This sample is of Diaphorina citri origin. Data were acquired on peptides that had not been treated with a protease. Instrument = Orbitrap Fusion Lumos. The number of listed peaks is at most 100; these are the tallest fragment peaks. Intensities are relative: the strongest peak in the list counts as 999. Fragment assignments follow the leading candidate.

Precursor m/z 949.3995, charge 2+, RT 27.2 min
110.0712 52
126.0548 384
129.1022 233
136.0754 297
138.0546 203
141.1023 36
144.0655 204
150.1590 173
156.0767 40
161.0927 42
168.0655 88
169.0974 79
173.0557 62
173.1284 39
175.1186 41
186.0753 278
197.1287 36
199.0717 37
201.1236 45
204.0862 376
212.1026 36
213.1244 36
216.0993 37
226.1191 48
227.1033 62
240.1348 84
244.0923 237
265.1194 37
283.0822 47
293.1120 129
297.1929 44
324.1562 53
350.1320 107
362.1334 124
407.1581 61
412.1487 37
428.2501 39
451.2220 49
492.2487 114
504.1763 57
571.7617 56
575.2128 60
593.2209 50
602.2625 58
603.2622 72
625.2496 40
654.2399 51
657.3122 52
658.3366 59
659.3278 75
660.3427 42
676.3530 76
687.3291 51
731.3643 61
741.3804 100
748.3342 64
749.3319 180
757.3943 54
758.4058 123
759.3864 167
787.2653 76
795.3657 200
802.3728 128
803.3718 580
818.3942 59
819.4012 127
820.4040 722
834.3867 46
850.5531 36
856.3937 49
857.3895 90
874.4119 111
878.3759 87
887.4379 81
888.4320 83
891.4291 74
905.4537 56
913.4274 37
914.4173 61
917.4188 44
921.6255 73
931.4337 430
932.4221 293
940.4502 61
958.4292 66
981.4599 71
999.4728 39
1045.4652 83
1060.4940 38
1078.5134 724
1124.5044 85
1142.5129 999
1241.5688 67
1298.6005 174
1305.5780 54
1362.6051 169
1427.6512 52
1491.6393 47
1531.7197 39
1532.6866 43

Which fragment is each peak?
y7 795.3657, y8 +Y 958.4292, y9 +S 1045.4652, y10 +P 1142.5129, y10++ 571.7617, y11 +Y 1305.5780, y12 +G 1362.6051, y13 +E 1491.6393, b2 +DG 173.0557, b3 +A 244.0923, b4 +Y 407.1581, b6 +EG 593.2209, y7-CH4SO 731.3643, y9-CH4SO 981.4599, y10-CH4SO 1078.5134, y10-H2O 1124.5044, y12-CH4SO 1298.6005, y13-CH4SO 1427.6512, b6-H2O 575.2128, a3 216.0993, int YEG 350.1320, Y immonium 136.0754

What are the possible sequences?
DGAYEGYPSYGSSERLM[Oxidation]
ID confidence: confident

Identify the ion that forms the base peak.
The peak at m/z 1142.5129 is assigned to y10, which represents the last 10 residues (PSYGSSERLM), charge 1+.